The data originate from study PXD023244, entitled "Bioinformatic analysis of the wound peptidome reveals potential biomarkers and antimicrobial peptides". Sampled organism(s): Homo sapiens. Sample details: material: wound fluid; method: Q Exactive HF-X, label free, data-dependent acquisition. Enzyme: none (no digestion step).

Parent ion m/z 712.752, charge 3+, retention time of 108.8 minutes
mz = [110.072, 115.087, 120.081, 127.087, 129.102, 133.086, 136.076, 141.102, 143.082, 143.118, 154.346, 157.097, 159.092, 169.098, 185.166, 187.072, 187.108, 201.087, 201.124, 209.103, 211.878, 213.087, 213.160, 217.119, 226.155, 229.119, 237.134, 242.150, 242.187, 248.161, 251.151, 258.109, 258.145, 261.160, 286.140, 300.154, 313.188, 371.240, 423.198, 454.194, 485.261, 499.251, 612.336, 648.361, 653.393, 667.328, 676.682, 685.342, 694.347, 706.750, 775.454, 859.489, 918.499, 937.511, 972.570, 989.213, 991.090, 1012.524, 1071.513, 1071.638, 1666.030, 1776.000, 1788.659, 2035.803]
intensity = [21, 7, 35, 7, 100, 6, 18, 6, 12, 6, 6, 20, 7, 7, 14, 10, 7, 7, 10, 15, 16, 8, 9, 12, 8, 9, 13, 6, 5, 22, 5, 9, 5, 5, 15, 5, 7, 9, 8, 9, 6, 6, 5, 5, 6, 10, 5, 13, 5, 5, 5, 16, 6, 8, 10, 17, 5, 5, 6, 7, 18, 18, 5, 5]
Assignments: y2 248.161, y8 859.489, y9 972.570, y10 1071.638, y15 1666.030, b2 157.097, b3 286.140, b9 937.511, b17 1776.000, b5-NH3 454.194, a2 129.102, a3 258.145, parent-H2O³⁺ 706.750, internal GEA 258.109, internal LDA 300.154, internal ALQ 313.188
Match: VGEANPKLQKVLDALQAIKT
Probability correct: 90%
Runners-up: -
PTMs: none | Chemical formula: C95H166N26O29 | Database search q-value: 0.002 | Protein's organism: Homo sapiens | Order not shown by the fragments: V1-G2, A4-N5, P6-Q9, D13-A17, K19-T20